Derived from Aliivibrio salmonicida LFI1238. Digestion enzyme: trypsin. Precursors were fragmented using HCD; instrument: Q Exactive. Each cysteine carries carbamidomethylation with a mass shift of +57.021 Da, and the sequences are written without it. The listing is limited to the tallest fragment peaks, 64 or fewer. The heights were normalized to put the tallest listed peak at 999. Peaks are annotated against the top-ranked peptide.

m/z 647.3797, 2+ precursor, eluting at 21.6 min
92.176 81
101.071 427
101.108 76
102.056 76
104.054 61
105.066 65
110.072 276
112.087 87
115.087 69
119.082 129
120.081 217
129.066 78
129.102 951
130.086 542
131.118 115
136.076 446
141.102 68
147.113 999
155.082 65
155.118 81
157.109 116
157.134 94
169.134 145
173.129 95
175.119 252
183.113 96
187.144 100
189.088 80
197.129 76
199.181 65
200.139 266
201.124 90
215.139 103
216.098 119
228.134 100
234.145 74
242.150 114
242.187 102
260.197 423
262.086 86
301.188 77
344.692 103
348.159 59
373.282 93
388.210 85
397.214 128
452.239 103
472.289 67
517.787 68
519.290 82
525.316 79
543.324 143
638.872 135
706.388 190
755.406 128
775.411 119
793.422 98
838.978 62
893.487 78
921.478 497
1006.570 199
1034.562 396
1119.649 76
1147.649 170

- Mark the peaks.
  147.113 y1; 260.197 y2; 373.282 y3; 543.324 b5; 706.388 b6; 793.422 b7; 397.214 b7²⁺; 921.478 b8; 1034.562 b9; 517.787 b9²⁺; 1147.649 b10; 129.102 y1-H2O; 130.086 y1-NH3; 242.187 y2-H2O; 1119.649 y10-H2O; 525.316 b5-H2O; 344.692 b6-H2O²⁺; 775.411 b7-H2O; 388.210 b7-H2O²⁺; 452.239 b8-H2O²⁺; 893.487 a8; 1006.570 a9; 638.872 precursor-NH3²⁺; 216.098 int(SQ); 242.150 int(QL); 101.071 imm. Q; 101.108 imm. K; 112.087 imm. R-NH3; 136.076 imm. Y

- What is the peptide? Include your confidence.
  {"RIATTYSQLLK": "near certain"}